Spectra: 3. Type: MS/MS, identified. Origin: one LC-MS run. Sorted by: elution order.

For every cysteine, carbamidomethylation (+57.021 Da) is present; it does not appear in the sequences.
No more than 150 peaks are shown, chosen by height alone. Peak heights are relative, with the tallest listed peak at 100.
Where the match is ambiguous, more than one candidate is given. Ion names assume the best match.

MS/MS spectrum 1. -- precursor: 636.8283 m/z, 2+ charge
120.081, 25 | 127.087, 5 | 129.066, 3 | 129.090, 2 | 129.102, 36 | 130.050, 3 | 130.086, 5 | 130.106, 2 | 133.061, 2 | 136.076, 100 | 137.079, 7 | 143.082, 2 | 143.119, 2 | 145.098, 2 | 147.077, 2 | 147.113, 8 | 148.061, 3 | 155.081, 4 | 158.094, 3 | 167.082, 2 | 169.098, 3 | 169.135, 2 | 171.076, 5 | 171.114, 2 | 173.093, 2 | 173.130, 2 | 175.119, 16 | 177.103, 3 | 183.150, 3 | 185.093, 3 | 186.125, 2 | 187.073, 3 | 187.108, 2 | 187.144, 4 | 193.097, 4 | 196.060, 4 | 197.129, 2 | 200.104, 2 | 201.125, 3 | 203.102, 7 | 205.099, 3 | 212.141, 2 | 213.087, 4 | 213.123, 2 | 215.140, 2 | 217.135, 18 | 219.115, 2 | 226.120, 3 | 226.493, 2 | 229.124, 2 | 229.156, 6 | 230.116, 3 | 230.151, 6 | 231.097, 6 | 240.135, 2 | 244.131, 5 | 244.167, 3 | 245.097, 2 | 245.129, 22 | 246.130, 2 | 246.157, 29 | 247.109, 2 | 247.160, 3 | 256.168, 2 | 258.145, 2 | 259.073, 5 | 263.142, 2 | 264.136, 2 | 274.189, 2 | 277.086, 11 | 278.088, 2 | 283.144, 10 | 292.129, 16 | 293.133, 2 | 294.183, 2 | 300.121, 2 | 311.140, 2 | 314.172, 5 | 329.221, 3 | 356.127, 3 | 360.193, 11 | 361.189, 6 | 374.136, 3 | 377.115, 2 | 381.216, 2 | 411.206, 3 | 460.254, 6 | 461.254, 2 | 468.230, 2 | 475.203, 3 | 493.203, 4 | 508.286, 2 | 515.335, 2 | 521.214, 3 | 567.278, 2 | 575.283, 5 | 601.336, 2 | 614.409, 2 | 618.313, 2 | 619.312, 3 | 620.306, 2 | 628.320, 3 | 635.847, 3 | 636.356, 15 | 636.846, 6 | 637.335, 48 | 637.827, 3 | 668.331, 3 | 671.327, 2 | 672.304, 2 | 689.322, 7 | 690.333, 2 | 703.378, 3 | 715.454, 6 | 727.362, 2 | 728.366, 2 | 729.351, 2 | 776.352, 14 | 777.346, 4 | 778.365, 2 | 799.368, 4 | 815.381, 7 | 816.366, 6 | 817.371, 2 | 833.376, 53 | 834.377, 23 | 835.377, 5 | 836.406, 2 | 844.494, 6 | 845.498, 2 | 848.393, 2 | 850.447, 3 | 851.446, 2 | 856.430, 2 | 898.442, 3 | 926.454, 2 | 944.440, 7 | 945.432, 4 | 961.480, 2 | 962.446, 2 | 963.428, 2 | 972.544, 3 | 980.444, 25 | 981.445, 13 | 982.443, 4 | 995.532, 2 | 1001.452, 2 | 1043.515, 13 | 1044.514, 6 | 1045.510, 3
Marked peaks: {"120.081": "immonium F", "129.102": "y1-H2O", "130.086": "y1-NH3", "130.106": "y1-H2O iso1", "147.113": "y1", "212.141": "b2-H2O", "213.123": "b2-NH3", "230.151": "b2", "294.183": "y2", "329.221": "b3", "381.216": "y3", "567.278": "y5", "628.320": "parent-NH3^2+", "668.331": "y6", "944.440": "y8", "961.480": "b9-H2O", "962.446": "b9-NH3", "1043.515": "y9", "1044.514": "y9 iso1", "1045.510": "y9 iso2"}
Possible peptides:
#1 TKVEFTGESFK	very likely
Probable co-eluting peptide: AGYFGSNDVDAR (2+), giving b2 129.066, y1 175.119, y2 246.157, b3 292.129, y4 460.254, y5 575.283, y6 689.322, y8 833.376, y9 980.444

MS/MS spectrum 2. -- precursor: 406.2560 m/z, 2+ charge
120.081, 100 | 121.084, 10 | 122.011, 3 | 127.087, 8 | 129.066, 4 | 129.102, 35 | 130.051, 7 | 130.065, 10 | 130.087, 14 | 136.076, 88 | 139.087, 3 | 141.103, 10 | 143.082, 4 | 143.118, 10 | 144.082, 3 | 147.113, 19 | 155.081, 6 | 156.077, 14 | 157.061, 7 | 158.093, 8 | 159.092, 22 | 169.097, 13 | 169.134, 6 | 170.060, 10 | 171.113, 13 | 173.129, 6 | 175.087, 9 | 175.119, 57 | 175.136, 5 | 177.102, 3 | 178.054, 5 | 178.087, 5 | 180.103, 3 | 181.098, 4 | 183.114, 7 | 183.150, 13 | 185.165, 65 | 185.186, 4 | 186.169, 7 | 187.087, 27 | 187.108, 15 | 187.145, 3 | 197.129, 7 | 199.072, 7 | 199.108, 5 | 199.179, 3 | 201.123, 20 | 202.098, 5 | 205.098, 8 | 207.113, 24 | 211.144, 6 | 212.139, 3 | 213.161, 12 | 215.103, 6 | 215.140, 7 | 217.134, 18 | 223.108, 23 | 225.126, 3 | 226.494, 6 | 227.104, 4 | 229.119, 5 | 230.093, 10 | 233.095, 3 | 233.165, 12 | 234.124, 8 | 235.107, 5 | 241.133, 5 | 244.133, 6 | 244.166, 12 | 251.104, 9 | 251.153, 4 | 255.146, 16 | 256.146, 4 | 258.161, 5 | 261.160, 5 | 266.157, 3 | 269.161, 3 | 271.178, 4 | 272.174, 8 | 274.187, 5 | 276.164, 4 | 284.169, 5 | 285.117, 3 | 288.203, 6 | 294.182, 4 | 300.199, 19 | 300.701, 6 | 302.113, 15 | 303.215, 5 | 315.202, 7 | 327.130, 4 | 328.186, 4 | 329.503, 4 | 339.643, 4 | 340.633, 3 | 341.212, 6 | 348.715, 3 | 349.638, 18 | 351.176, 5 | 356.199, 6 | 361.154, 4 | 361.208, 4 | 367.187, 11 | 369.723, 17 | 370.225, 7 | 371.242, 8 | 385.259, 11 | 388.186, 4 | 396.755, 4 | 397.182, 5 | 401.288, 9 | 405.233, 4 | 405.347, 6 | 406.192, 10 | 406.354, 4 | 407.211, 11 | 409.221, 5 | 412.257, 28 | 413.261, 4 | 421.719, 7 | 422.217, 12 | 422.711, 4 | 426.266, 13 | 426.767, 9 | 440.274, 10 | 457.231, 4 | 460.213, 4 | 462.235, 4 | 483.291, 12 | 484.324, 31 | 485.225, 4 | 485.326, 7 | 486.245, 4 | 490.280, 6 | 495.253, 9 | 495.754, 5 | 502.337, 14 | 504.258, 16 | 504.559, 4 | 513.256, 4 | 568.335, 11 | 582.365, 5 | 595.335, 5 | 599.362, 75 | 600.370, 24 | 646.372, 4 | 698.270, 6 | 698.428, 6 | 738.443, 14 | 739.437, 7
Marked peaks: {"158.093": "y1-NH3", "175.119": "y1", "185.165": "a2", "186.169": "a2 iso1", "213.161": "b2", "255.146": "y2-NH3", "256.146": "y2-NH3 iso1", "272.174": "y2", "300.199": "a3", "328.186": "b3", "385.259": "y3", "484.324": "y4", "485.326": "y4 iso1", "599.362": "y5", "600.370": "y5 iso1", "698.428": "y6"}
Possible peptides:
#1 LVDVLPR	near certain

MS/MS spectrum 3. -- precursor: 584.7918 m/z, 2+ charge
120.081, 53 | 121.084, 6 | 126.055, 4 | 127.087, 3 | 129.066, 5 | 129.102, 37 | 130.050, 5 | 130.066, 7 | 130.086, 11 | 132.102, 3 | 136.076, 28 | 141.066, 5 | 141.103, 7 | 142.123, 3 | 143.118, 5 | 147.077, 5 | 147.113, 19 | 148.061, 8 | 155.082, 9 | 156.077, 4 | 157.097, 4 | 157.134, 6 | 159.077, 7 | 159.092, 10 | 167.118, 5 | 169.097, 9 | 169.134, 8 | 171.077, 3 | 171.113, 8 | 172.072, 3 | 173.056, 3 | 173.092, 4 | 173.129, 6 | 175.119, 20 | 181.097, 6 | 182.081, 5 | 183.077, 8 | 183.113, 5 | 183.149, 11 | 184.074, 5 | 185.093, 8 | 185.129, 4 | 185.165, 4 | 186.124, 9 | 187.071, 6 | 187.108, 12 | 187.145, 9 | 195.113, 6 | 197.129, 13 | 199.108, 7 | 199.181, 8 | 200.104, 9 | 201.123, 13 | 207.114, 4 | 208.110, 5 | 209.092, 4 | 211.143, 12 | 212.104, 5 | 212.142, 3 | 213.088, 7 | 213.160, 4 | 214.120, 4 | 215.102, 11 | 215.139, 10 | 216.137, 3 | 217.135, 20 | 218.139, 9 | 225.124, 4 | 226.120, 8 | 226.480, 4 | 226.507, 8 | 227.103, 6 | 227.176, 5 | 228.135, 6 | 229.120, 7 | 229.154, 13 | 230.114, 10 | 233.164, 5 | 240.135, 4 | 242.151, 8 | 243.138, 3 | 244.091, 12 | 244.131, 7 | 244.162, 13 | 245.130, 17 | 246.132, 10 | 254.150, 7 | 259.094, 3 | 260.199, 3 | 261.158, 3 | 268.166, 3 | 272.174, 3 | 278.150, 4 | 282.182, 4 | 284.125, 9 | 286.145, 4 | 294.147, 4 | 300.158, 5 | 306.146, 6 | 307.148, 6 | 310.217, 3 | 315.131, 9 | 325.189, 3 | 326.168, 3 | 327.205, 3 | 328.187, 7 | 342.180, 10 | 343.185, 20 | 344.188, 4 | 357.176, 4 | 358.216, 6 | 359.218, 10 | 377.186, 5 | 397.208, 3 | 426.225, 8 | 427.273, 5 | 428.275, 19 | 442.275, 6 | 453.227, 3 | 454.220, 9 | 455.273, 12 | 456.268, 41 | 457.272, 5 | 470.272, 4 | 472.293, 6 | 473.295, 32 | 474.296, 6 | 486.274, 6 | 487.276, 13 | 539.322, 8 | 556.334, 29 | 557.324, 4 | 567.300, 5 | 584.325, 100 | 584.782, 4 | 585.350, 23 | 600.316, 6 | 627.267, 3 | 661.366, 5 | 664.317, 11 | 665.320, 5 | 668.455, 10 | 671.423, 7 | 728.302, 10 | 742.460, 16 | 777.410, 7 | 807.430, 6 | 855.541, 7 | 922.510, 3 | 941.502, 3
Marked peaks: {"129.102": "y1-H2O", "130.086": "y1-NH3", "147.113": "y1", "159.092": "immonium W", "187.108": "a2", "215.102": "b2", "294.147": "y2", "328.187": "b3", "377.186": "y3-CH4SO", "627.267": "y4", "728.302": "y5"}
Possible peptides:
#1 VDLLTWM[Oxidation]M[Oxidation]K	very likely

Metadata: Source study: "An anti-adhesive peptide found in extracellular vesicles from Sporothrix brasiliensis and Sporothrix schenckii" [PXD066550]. Organism(s): Sporothrix sp. EVs lyophilized, bead-lysed in 8 M urea, reduced (DTT), alkylated (iodoacetamide), trypsin-digested, stage-tip desalted; nanoLC C18 90-min gradient on Orbitrap Exploris 480, DDA with HCD. Peptides were produced with trypsin as the protease. Acquisition: HCD on Orbitrap Exploris 480.